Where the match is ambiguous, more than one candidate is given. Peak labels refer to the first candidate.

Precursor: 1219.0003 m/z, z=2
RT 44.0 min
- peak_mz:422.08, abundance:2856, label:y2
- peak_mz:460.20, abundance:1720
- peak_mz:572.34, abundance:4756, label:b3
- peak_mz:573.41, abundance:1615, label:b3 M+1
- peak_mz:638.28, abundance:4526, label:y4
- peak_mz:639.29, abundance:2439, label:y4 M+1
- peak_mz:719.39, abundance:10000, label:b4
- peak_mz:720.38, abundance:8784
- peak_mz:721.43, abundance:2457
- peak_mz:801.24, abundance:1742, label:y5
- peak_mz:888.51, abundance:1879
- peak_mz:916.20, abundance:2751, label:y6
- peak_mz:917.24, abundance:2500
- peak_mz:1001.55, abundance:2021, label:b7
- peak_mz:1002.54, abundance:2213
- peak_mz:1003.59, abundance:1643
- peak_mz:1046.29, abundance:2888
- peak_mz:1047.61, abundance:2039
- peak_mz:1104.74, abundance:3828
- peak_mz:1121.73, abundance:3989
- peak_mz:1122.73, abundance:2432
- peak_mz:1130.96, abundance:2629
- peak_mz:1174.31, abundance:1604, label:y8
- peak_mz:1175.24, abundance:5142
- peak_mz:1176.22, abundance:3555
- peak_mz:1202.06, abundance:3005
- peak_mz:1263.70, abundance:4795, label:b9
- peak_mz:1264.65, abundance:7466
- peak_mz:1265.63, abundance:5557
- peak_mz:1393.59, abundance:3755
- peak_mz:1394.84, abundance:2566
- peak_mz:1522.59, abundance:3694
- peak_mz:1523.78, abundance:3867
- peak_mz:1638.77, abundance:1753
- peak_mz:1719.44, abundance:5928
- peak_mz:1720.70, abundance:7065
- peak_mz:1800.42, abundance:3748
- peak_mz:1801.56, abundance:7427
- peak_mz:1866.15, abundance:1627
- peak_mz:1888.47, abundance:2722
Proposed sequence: [+229.1629]-VGWFPANYVEEDYSEY[+79.9663]C[+57.0215]
Reliability: leaning
Other candidates: [+229.1629]-VGWFPANYVEEDYS[+79.9663]EYC[+57.0215] - doubtful; [+229.1629]-VGWFPANYVEEDY[+79.9663]SEYC[+57.0215] - doubtful
Protein: Proto-oncogene vav (VAV1, P15498) | Location: 829-845 | Species: Homo sapiens | Observed mass: 2435.986 Da

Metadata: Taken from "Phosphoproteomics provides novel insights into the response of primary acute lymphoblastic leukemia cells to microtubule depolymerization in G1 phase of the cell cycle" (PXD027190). This one is from Homo sapiens. Experimental condition: strain: ALL-5 primary acute lymphoblastic leukemia cells; material: cells (G1 phase, elutriated); health: acute lymphoblastic leukemia; medium: Iscove's Modified Dulbecco's Medium with supplements; extract: phosphopeptide enriched (TiO2 and Fe-NTA). Enzyme: trypsin. The peptides were measured on Orbitrap Fusion Lumos. Fragment masses are of low resolution, good to about 0.5 m/z.